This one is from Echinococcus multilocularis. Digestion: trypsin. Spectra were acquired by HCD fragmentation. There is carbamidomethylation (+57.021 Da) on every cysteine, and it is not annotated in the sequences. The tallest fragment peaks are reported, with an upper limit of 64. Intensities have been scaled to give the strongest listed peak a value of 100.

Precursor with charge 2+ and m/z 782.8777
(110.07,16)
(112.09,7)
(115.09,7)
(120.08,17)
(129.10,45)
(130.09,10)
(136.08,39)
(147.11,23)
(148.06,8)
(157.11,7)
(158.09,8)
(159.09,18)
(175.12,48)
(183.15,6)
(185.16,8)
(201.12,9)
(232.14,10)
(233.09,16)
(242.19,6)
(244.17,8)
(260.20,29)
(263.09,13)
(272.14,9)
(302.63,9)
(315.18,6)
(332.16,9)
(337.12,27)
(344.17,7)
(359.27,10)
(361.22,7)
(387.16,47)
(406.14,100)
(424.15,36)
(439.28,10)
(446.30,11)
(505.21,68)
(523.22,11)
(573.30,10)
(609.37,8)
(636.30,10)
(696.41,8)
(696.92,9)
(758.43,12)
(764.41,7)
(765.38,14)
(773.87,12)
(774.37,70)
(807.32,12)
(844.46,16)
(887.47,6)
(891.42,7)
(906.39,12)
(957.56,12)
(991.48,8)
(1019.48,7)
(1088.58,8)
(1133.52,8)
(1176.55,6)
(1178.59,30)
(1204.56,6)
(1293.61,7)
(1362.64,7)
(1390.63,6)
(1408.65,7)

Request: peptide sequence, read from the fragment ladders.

For the precursor at m/z 782.8777 in charge state 2+, the neutral mass is 1563.741 Da.

In the y series, reading runs from the C-terminus and begins at water plus a proton (19.018):
y1 175.12: +156.10 = R
y? 758.43: +583.31 = an unresolved gap
y? 887.47: +129.04 = E
y? 1178.59: +291.12 = perhaps Q + Y (order unknown)
y? 1293.61: +115.02 = D
y? 1408.65: +115.04 = D
Delta mass, final y ion to intact peptide (MH+): 156.10 = R

Beginning at a proton (1.007), read the b ions from the N-terminus:
b2 272.14: +271.13 = perhaps D + R (order unknown)
b3 387.16: +115.02 = D
b? 807.32: +420.16 = an unresolved gap
b? 906.39: +99.07 = V
b? 1019.48: +113.09 = L/I
b? 1133.52: +114.04 = N
b? 1204.56: +71.04 = A
b? 1390.63: +186.07 = W
End of the b ladder to MH+ - H2O: 156.11 = R

So far the sequence reads RDD<291.12>EVLNAWR, with masses in place of the unread parts. L = Leu or Ile.

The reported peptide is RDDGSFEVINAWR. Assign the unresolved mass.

GSF weighs 291.122, for the gap of 291.12.
Peptide mass: 1563.743 Da (calculated).

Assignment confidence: near certain, 99%
Peak assignments: 774.37 parent-NH3++, 175.12 y1+, 387.16 b3+, 1178.59 y10+, 159.09 imm W, 120.08 imm F, 807.32 b7+, 758.43 y6+, 773.87 parent-H2O++, 906.39 b8+, 272.14 b2+, 158.09 y1-NH3+, 1133.52 b10+, 991.48 a9+, 1019.48 b9+, 1293.61 y11+, 344.17 y2-NH3+, 157.11 y1-H2O+, 112.09 imm R-NH3, 1408.65 y12+, 1362.64 a12+, 1204.56 b11+, 1390.63 b12+, 1176.55 a11+, 887.47 y7+